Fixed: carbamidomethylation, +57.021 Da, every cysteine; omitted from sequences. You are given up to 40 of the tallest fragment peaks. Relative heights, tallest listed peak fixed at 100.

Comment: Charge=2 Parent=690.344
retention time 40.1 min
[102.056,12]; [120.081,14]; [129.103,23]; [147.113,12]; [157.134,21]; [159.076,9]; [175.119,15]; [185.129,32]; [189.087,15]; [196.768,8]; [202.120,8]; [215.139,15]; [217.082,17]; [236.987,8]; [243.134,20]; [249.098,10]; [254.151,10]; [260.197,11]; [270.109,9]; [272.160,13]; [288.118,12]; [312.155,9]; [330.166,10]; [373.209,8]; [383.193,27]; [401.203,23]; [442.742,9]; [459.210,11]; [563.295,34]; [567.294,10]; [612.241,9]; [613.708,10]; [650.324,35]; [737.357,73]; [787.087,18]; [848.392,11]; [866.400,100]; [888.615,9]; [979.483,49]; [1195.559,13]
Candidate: LASEIESSPQYR
Confidence: high
Other possibilities: nothing close
Modifications: none
Elemental formula: C59H94N16O22
Calculated mass: 1378.6729 Da
Bond coverage: 8 of 11
Order taken from the database: L1-A2, P9-Y11
Peaks accounted for: 102.056 is imm(E), 157.134 is a2, 159.076 is internal-AS, 175.119 is y1, 185.129 is b2, 189.087 is internal-SE-CO, 215.139 is internal-EI-CO, 217.082 is internal-SE, 243.134 is internal-EI, 254.151 is b3-H2O, 270.109 is internal-ASE-H2O, 272.160 is b3, 288.118 is internal-ASE, 312.155 is internal-SEI-H2O, 330.166 is internal-SEI, 373.209 is a4, 383.193 is b4-H2O, 401.203 is b4, 459.210 is internal-SEIE, 563.295 is y4, 650.324 is y5, 737.357 is y6, 848.392 is y7-H2O, 866.400 is y7, 979.483 is y8, 1195.559 is y10

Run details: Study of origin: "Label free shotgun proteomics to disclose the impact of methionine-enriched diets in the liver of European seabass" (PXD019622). Species: Dicentrarchus labrax. Experimental condition: material: liver; time: 85 days of feeding. Proteolysis was carried out with trypsin. Measurements were performed with Q Exactive as the instrument.